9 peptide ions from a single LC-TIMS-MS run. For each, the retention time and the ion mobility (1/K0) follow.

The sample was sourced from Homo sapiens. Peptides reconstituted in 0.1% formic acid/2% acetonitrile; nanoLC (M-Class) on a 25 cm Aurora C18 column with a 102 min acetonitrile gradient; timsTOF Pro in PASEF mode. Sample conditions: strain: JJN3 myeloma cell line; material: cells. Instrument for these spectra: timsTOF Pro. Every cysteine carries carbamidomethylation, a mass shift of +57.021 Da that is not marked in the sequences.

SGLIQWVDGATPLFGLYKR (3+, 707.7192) RT 107.6 min; 1/K0 = 0.985
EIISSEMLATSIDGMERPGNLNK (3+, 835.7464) RT 93.6 min; 1/K0 = 0.945
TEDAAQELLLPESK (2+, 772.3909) RT 76.2 min; 1/K0 = 1.003
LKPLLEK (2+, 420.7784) RT 49.2 min; 1/K0 = 0.776
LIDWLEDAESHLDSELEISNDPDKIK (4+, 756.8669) RT 107.4 min; 1/K0 = 0.991
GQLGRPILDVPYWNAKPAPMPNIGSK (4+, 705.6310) RT 92.4 min; 1/K0 = 0.933
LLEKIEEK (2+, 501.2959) RT 39.2 min; 1/K0 = 0.844
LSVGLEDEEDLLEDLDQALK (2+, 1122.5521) RT 115.2 min; 1/K0 = 1.230
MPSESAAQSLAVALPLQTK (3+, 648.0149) RT 91.9 min; 1/K0 = 0.955